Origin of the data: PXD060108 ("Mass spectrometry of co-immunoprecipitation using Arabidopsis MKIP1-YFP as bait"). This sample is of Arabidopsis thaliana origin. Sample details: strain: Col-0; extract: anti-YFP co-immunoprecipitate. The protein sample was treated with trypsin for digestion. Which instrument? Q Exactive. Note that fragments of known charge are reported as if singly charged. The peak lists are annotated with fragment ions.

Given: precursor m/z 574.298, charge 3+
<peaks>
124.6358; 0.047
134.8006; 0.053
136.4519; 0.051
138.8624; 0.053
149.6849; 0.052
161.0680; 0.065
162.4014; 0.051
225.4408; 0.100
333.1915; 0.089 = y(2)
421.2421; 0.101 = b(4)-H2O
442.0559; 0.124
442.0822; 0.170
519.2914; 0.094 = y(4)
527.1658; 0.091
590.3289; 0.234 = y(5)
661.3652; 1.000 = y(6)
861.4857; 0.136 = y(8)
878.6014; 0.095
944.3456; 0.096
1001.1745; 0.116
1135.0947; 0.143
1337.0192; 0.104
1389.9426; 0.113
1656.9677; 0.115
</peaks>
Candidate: EPLVEEYSIAASVWK [90%]
Molecular formula: C80H121N17O25
Matched intensity: 50%